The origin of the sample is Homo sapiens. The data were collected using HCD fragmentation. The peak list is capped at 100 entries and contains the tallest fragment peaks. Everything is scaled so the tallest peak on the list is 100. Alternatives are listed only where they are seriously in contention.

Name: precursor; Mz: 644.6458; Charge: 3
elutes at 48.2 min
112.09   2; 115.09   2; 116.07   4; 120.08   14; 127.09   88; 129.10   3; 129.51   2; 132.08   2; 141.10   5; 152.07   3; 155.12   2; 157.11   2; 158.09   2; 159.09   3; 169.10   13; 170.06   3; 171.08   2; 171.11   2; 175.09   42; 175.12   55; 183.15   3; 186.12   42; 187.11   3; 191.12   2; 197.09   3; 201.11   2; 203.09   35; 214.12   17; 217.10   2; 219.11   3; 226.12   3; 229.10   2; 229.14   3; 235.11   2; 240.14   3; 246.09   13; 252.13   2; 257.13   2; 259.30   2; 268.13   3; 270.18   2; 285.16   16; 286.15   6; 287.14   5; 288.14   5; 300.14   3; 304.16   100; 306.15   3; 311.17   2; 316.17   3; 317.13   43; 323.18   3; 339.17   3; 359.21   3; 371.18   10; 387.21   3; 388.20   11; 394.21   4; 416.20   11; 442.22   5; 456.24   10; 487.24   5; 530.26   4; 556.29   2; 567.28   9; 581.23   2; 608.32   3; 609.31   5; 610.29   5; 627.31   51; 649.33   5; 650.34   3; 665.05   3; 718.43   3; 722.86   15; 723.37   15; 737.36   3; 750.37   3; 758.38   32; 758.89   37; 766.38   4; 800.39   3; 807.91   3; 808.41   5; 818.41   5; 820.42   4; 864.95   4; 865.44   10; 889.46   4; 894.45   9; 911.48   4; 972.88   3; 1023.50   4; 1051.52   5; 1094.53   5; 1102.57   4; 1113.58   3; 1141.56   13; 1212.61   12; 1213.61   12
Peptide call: AMNVAFSVAEGARPPEER selected as M+1
Estimated confidence: highly likely
Modifications: none
Molecular formula: C82H131N25O27S
Calculated mass: 1929.9367 Da
Matched intensity: 69%
Source protein: Matrilin-4 (MATN4, O95460)
Location: 120-137
Order not shown by the fragments: A1-M2, S7-E10, G11-R13, P15-E16
Fragment assignments:
- immonium R-NH3, 112.09
- immonium F, 120.08
- y1-H2O, 157.11
- y1-NH3, 158.09
- SV-H2O internal, 169.10
- VA internal, 171.11
- a2, 175.09
- y1, 175.12
- NV-CO internal, 186.12
- SV internal, 187.11
- AF-CO internal, 191.12
- b2, 203.09
- NV internal, 214.12
- FS-H2O internal, 217.10
- AF internal, 219.11
- FS internal, 235.11
- MN internal, 246.09
- NVA internal, 285.16
- y2-H2O, 286.15
- y2-NH3, 287.14
- AFS-H2O internal, 288.14
- y2, 304.16
- AFS internal, 306.15
- b3, 317.13
- a4, 388.20
- b4, 416.20
- y8(2+), 456.24
- b5, 487.24
- y4, 530.26
- y5-NH3, 610.29
- y5, 627.31
- y12(2+), 649.33
- y13(2+), 722.86
- y13(2+)+i, 723.37
- y14(2+), 758.38
- y14(2+)+i, 758.89
- y6-NH3, 766.38
- y16(2+), 864.95
- y16(2+)+i, 865.44
- y8-NH3, 894.45
- y8, 911.48
- y10-NH3, 1094.53